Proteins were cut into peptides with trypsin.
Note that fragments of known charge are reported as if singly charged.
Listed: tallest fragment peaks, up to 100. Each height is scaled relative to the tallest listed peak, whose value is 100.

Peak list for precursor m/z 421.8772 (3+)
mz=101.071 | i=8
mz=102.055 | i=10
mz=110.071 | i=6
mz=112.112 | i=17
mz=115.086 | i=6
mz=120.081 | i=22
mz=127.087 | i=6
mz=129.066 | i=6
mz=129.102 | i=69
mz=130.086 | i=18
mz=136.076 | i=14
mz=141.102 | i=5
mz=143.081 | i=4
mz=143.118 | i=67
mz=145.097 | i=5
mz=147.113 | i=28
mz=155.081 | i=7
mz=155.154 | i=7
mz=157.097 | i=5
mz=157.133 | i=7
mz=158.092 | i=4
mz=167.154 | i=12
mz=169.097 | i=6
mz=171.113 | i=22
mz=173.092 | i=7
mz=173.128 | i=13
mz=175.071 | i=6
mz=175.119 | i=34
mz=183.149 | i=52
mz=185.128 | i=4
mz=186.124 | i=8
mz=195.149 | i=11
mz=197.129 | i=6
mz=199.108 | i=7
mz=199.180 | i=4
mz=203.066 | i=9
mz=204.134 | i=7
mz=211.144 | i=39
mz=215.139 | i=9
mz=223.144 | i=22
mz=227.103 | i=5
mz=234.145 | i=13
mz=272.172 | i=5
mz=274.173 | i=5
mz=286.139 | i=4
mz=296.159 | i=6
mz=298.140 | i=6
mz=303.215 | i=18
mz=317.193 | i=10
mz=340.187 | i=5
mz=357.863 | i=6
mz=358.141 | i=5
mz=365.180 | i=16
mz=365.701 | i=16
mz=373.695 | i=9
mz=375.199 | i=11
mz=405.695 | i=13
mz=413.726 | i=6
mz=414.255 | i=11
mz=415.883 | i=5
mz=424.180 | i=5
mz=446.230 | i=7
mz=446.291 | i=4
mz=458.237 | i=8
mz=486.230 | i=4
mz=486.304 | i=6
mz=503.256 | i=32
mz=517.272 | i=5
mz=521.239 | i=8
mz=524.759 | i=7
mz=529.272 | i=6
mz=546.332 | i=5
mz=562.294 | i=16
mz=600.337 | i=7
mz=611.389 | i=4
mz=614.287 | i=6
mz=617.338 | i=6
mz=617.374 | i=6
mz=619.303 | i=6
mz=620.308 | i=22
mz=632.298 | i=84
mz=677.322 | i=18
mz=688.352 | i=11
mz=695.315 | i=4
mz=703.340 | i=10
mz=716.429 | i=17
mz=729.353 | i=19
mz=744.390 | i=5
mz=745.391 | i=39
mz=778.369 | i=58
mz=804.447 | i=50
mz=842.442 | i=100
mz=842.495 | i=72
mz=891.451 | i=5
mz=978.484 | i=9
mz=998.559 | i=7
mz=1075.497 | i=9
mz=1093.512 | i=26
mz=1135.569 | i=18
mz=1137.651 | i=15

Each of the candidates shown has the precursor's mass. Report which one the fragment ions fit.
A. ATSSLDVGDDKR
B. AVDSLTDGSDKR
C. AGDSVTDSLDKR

AVDSLTDGSDKR, listed as B. The number of matched b and y ions is 3 for A, 11 for B and 4 for C.

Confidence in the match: 0.99
Ions assigned: a2 at 143.118, y7 at 778.369, y1 at 175.119, y10 at 1093.512, b2 at 171.113, y2 at 303.215, y6 at 677.322, y5 at 562.294, y10-H2O at 1075.497, y9 at 978.484, y8 2+ at 446.230, y8 at 891.451, b3 at 286.139, y1-NH3 at 158.092